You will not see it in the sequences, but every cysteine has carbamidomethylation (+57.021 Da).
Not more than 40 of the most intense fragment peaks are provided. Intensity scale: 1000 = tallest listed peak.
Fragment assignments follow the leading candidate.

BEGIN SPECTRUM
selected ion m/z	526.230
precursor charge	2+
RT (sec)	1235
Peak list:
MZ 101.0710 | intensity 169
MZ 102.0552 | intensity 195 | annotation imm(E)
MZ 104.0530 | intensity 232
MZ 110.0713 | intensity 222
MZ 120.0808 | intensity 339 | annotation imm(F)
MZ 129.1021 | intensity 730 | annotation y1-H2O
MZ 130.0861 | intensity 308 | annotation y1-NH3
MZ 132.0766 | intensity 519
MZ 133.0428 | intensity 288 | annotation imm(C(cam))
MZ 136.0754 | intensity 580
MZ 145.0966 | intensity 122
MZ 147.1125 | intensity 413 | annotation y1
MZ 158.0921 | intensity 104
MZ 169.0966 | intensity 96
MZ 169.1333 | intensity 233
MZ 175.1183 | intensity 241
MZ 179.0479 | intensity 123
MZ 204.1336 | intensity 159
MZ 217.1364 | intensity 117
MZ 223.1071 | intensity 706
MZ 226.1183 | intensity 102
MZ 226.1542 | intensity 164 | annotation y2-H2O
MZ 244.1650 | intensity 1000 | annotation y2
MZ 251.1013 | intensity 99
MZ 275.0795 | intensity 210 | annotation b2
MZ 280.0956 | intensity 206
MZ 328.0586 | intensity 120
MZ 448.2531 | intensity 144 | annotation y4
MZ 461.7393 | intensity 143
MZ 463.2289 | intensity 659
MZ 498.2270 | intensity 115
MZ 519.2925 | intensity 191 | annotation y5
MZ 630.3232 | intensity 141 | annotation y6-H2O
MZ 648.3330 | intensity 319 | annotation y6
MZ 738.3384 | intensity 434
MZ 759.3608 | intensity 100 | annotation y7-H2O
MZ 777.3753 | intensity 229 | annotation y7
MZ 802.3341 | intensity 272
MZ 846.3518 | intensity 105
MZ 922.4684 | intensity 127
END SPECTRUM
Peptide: NCEEAGFPK - confident
Mods: only the fixed ones; Molecular formula: C44H66N12O16S; Intensity explained: 44%; Backbone bonds with an ion: 6 of 8; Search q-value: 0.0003; Residues whose order the peaks leave open: N1-C2, G6-F7

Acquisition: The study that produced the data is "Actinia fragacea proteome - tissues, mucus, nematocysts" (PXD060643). Material from Actinia fragacea was analysed. Experimental condition: material: nematocysts; extract: SDT buffer protein extract, trypsin digest. Digestion of the proteins employed trypsin. Instrument used: Q Exactive HF.